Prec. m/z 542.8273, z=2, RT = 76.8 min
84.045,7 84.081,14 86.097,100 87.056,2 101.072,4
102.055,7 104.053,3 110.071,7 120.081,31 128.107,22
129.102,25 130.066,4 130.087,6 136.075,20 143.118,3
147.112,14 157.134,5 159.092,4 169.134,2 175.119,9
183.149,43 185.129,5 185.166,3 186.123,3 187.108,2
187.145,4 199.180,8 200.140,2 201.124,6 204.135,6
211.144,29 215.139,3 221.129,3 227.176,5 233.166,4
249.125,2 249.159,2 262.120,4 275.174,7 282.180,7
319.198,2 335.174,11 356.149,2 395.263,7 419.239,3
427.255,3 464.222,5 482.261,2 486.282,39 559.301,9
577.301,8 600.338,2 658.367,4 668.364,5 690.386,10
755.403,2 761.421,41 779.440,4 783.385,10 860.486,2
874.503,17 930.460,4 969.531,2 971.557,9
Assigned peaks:
- 84.045: imm(E-H2O)
- 84.081: imm(K-NH3)
- 86.097: imm(L/I)
- 102.055: imm(E)
- 104.053: imm(M)
- 129.102: y_1-H2O
- 130.087: y_1-NH3
- 147.112: y_1
- 157.134: internal-IA-CO
- 183.149: a_2
- 185.129: internal-IA
- 186.123: y_2-H2O
- 187.108: y_2-NH3
- 199.180: internal-LL-CO
- 204.135: y_2
- 211.144: b_2
- 227.176: internal-LL
- 282.180: internal-PIA
- 335.174: y_3
- 395.263: b_4
- 427.255: internal-ALLE
- 486.282: y_9(2+)
- 577.301: y_5
- 690.386: y_6
- 761.421: y_7
- 874.503: y_8
- 971.557: y_9
Putative peptide: IPIALLEMGK
Certainty: 99%
Chemical formula: C50H89N11O13S; Precursor error: +3.5 ppm; Explained intensity: 68%; Bonds covered: 8 of 9; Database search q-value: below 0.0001; Residues the ladder does not order: L6-E7
Further peaks fit a co-eluting peptide: RLQDLETLVWTPR, 3+, precursor 542.97. Ions: y_1 175.119, y_4 559.301, y_5 658.367, b_6 755.403, b_8 969.531

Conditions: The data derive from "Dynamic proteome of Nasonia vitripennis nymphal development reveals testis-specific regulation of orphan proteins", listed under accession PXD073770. The specimen is from Nasonia vitripennis. The proteins had been digested by trypsin. Mass spectrometer used: Q Exactive HF.